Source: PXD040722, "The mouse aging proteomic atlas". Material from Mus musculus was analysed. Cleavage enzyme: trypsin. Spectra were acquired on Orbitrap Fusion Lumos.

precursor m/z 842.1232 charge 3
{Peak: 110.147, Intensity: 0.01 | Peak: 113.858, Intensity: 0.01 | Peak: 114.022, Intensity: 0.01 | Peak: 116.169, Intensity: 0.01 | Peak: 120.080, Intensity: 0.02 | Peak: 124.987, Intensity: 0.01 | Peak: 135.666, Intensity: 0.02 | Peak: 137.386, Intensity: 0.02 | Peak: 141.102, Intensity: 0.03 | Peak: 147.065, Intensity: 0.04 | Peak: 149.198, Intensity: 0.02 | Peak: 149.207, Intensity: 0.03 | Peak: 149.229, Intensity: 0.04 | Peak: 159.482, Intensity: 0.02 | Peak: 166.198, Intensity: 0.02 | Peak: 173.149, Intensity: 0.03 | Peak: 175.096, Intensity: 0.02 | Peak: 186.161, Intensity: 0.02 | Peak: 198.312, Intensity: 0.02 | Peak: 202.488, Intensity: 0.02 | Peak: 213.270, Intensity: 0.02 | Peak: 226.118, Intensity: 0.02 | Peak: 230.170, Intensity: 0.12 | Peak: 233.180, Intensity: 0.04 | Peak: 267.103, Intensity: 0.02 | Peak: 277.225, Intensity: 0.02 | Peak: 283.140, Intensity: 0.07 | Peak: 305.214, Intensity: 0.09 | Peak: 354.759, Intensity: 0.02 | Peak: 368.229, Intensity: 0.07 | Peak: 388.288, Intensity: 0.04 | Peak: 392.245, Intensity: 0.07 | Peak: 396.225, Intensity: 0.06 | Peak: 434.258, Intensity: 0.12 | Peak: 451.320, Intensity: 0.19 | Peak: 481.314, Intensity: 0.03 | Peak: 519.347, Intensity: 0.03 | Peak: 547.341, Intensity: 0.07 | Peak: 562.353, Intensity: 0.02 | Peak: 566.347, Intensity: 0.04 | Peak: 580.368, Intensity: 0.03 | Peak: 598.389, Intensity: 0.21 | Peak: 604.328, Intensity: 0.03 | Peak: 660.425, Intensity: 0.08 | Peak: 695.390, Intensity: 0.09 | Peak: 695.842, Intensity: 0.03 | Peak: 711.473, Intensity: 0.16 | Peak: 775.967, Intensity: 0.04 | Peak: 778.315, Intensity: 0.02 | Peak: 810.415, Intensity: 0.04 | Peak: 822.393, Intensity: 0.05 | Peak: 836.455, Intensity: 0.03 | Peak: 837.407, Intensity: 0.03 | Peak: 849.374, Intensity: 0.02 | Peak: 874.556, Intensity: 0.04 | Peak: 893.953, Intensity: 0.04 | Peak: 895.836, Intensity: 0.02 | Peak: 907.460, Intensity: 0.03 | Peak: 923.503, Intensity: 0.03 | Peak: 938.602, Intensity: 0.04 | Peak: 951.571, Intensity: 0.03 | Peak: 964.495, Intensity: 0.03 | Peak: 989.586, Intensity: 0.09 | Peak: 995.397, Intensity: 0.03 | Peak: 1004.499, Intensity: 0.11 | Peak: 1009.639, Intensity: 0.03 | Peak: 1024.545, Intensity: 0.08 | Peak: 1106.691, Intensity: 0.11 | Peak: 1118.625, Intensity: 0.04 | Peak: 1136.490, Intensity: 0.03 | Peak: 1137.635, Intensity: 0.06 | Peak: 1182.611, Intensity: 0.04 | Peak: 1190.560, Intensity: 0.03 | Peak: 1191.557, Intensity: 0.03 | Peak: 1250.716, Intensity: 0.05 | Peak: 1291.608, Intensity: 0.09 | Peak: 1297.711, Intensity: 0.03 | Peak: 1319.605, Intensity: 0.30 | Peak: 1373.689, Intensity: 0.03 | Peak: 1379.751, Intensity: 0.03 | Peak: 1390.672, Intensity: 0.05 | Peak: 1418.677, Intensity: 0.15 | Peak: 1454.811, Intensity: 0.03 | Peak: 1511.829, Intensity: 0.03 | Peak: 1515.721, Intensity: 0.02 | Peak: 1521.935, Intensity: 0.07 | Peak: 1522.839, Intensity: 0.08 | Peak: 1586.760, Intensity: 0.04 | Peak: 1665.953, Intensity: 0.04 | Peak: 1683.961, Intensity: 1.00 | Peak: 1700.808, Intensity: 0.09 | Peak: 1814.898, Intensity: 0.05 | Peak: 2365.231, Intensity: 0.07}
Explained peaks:
451.320  y1 +K(tmtpro)
598.389  y2 +F
711.473  y3 +L
938.602  y6 +GGI
1009.639  y7 +A
1106.691  y8 +P
392.245  b1 +(tmtpro)-S
604.328  b3 +PD
1004.499  b6 +RED
1190.560  b8 +GE
1319.605  b9 +E
1418.677  b10 +V
1515.721  b11 +P
1586.760  b12 +A
822.393  b13++ +G
1700.808  b14 +G
1291.608  a9
1390.672  a10
836.455  prec-NH3+++
226.118  int. PAG
283.140  int. PAGG
396.225  int. PAGGI
120.080  imm. F
305.214  intact tag
1191.557  b8 M+1
Peptide matches: {"(tmtpro)-SPDREDGEEVPAGGILFK(tmtpro)": "99%"}
Calculated monoisotopic mass: 2523.3466 Da | Bond coverage: 13 of 17 | Source protein: Synemin (Synm, Q70IV5) | Protein positions: 1049-1066 | Species: Mus musculus | Observed mass: 2523.348 Da | Order not fixed by the main ion series: P2-D3, R4-D6, G7-E8